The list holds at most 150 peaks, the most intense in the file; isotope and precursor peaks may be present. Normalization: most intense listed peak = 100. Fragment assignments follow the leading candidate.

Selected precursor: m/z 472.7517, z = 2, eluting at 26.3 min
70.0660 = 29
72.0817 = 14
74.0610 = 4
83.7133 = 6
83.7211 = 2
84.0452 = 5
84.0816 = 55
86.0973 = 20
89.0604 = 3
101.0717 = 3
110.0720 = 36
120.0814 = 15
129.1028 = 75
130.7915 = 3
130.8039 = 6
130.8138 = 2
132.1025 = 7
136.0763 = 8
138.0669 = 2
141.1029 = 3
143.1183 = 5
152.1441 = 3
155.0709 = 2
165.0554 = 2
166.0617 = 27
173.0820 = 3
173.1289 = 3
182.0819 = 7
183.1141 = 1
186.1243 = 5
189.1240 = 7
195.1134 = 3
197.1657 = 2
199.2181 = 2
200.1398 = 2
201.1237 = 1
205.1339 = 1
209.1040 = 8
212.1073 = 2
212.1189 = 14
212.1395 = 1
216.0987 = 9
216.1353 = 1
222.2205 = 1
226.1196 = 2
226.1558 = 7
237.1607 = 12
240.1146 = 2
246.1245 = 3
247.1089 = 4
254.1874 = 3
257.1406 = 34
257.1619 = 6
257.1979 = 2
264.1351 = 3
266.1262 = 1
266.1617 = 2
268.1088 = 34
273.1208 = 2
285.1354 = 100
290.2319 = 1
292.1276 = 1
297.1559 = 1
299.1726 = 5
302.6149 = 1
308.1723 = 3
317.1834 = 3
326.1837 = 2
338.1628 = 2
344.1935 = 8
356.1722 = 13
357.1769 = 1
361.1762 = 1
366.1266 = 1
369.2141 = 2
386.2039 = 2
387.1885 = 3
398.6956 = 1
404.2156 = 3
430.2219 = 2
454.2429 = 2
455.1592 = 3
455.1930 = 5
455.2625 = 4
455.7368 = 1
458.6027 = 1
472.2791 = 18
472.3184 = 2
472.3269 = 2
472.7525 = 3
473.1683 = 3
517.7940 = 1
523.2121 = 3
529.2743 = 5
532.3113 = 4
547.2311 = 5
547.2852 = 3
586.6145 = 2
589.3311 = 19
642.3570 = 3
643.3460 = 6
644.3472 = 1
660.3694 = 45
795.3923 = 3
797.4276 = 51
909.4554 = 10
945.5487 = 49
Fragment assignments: 132.1025 (y1), 189.1240 (y2), 317.1834 (y3), 404.2156 (y4), 532.3113 (y5), 589.3311 (y6), 660.3694 (y7), 797.4276 (y8), 285.1354 (b2), 356.1722 (b3), 299.1726 (y3-H2O), 386.2039 (y4-H2O), 387.1885 (y4-NH3), 642.3570 (y7-H2O), 643.3460 (y7-NH3), 338.1628 (b3-H2O), 795.3923 (b8-H2O), 398.6956 (b8-NH3²⁺), 257.1406 (a2), 472.7525 (p²⁺), 186.1243 (int GK), 209.1040 (int HA), 216.0987 (int SQ), 216.1353 (int KS), 257.1619 (int AGK), 266.1262 (int HAG), 273.1208 (int SQG), 326.1837 (int KSQ-H2O), 344.1935 (int KSQ), 84.0452 (immonium Q-NH3), 84.0816 (immonium K-NH3), 86.0973 (immonium L/I), 101.0717 (immonium Q), 110.0720 (immonium H), 120.0814 (immonium F), 357.1769 (b3 isotope), 644.3472 (y7-NH3 isotope)
Shortlist:
  FHAGKSQGL	near certain
Chemical formula: C42H65N13O12 | Calculated monoisotopic mass: 943.4876 Da | Error: +1.4 ppm | Matched intensity: 53% | Observed mass: 943.489 Da | Order taken from the database: none

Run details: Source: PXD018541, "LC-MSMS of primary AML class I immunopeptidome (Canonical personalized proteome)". Sample organism: Homo sapiens. Recorded for this sample: material: leukemic blasts; clinical group: acute myeloid leukemia; extract: MHC class I peptides. Digestion: none; peptides measured without protease treatment. Run on Q Exactive HF.